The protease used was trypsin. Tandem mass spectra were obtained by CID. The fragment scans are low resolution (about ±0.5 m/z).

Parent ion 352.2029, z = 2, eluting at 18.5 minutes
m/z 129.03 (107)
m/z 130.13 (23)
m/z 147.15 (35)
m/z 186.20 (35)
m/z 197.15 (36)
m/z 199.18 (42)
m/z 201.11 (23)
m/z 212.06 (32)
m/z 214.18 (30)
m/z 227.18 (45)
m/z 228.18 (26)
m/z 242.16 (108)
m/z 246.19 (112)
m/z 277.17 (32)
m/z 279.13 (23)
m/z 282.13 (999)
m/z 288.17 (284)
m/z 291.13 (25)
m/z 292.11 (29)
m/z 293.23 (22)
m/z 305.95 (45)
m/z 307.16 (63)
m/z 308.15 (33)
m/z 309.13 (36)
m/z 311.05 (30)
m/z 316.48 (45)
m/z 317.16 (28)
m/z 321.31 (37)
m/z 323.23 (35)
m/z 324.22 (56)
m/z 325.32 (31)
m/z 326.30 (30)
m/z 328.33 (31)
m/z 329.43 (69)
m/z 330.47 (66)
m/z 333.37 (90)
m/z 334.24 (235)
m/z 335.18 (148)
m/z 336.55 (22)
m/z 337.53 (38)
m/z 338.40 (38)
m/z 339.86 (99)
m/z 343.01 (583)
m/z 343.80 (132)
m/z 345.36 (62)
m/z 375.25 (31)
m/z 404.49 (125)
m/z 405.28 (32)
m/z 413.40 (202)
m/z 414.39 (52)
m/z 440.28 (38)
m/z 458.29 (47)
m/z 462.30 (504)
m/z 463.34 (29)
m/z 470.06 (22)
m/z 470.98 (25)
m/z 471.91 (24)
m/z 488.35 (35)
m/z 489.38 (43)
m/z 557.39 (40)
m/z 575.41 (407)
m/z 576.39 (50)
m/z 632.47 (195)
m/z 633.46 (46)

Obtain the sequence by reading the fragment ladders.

The precursor at m/z 352.2029, charge 2+, has a neutral mass of 702.391 Da.

y series read C-terminus first; origin at water plus a proton (19.018):
y1 147.15: +128.13 = K/Q
y2 246.19: +99.04 = V
y3 375.25: +129.06 = E
y4 462.30: +87.05 = S
y5 575.41: +113.11 = L/I
y6 632.47: +57.06 = G
How far from the last y ion to MH+? 70.93 = A

b series (read from the N-terminus; start 1.007, a proton):
b? 129.03: +128.02 = perhaps K/Q, or A + G (order unknown)
b? 242.16: +113.13 = L/I
b? 458.29: +216.13 = perhaps C + L/I, or D + T, or E + S (order unknown)
Whole peptide (MH+, less water) minus the last b ion: 227.10 = perhaps A + R, or K/Q + V, or L/I + N (order unknown)

The assignment is AGLSEVK, and calculation gives its mass as 702.391 Da. These steps cannot tell L from I or K from Q.

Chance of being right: 0.99
Peak labels:
b2+: 129.03
y1+: 147.15
a3+: 214.18
b3+: 242.16
y2+: 246.19
y5++: 288.17
parent-H2O++: 343.01
y3+: 375.25
b5-H2O+: 440.28
b5+: 458.29
y4+: 462.30
y4+ isotope: 463.34
y5+: 575.41
y5+ isotope: 576.39
y6+: 632.47
y6+ isotope: 633.46